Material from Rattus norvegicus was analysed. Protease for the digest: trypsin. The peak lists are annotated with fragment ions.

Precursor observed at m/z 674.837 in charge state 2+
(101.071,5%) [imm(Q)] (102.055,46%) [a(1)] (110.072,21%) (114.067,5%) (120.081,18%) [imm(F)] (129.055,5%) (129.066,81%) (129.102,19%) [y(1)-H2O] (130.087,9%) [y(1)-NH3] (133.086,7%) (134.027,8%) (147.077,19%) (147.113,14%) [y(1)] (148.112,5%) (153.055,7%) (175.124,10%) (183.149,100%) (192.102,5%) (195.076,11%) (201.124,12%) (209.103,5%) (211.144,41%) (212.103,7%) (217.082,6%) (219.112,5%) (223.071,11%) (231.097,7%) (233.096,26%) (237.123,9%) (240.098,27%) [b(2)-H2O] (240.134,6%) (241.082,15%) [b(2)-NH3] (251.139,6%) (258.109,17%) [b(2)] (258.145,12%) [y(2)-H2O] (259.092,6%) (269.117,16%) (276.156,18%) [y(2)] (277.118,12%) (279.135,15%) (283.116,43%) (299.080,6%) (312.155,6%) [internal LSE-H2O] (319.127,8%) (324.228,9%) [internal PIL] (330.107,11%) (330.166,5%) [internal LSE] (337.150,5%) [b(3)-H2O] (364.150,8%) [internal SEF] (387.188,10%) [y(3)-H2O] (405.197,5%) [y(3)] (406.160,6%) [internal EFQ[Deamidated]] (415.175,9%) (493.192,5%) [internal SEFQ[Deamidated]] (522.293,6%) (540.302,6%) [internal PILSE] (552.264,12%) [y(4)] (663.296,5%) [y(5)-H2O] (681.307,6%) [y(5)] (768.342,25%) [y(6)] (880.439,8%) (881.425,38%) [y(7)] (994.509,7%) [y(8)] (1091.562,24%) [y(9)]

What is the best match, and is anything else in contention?
1. EQPILSEFQ[Deamidated]EK: 0.99

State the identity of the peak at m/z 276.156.
The peak at m/z 276.156 is assigned to y(2), which represents the last 2 residues (EK), charge 1+.

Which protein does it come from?
Serine protease inhibitor A3K (Serpina3k, P05545), residues 142 to 152 (other genes whose proteins hold it: 2).